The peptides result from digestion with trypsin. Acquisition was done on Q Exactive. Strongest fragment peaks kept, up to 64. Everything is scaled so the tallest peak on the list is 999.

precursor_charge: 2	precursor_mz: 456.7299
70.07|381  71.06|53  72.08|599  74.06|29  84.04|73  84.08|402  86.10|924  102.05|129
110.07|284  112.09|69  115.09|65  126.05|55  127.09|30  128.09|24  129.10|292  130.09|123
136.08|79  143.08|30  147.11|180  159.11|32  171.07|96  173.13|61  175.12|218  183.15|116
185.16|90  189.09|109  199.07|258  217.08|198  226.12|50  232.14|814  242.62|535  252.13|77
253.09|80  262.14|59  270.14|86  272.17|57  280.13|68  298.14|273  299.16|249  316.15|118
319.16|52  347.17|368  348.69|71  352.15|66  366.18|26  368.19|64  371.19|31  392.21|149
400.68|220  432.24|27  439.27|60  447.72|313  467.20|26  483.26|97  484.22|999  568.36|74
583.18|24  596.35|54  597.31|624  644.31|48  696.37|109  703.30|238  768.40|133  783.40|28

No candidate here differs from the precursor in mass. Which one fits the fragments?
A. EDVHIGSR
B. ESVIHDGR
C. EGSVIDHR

B; ESVIHDGR.

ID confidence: confident
Matched peaks:
ion	m/z
y1	175.12
y2	232.14
y3	347.17
y4	484.22
y4^2	242.62
y5	597.31
y5^2	299.16
y6	696.37
y6^2	348.69
y7	783.40
y7^2	392.21
b2	217.08
b3	316.15
y4-17	467.20
b2-18	199.07
b3-18	298.14
a1	102.05
a2	189.09
p-18^2	447.72
int HD	253.09
int IHD	366.18
Imm-V	72.08
Imm-E-18	84.04
Imm-L/I	86.10
Imm-H	110.07
Imm-R-17	112.09